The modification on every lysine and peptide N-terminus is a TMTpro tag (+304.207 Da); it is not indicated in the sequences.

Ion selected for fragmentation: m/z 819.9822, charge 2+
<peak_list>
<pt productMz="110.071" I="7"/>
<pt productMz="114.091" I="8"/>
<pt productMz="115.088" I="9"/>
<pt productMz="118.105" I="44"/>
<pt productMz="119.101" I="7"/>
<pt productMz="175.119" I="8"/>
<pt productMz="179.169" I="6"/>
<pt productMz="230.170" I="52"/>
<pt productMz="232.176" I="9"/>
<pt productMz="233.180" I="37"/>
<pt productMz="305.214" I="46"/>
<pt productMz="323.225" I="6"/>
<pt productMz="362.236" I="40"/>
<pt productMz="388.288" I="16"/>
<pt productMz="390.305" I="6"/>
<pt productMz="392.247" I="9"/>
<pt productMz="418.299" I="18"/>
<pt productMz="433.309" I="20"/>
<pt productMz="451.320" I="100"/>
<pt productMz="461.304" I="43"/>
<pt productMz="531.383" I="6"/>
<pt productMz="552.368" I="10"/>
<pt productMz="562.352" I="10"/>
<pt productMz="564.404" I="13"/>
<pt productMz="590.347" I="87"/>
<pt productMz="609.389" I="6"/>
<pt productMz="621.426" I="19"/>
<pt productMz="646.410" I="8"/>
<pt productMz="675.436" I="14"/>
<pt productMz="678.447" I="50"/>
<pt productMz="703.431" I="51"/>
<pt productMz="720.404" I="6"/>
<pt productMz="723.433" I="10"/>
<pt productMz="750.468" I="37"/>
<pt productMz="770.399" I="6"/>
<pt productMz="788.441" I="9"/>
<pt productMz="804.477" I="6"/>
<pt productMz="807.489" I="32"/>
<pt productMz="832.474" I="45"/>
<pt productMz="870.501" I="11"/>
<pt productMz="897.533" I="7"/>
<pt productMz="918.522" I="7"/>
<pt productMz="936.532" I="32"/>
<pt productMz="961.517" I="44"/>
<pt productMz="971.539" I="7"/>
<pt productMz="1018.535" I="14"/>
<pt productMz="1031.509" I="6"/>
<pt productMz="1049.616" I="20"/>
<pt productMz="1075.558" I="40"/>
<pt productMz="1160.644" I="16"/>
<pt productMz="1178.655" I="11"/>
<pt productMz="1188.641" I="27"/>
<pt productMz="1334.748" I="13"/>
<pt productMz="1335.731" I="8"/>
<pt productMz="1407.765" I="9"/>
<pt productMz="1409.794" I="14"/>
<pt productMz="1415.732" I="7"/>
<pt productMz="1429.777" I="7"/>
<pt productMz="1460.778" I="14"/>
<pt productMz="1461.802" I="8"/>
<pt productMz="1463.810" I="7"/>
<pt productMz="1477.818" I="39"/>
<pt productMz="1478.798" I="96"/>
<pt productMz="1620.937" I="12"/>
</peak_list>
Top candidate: GVEIEEGGIK
Conf.: 0.99
Mods: only the fixed ones
Elemental formula: C60[13C]14H125N13[15N]4O23
Monoisotopic mass: 1637.9485 Da
Precursor error: +0.8 ppm
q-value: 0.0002
Annotation:
451.32  y1
590.35  b3
703.43  b4
678.45  y4
305.21  intact tag
832.47  b5
961.52  b6
461.30  b2
362.24  b1
1075.56  b8
807.49  y5
936.53  y6
1188.64  b9
433.31  a2
1049.62  y7
621.43  y3
1160.64  y8-H2O
675.44  a4
1018.54  b7
564.40  y2
1178.66  y8
562.35  a3
918.52  y6-H2O
804.48  a5

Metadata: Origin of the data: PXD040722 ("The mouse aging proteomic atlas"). The origin of the sample is Mus musculus. The sample: strain: C57BL/6J; genotype: wild type; mixed in run: ages 6, 15, 24 and 30 months. Peptides were produced with trypsin as the protease. Data acquired on Orbitrap Fusion Lumos.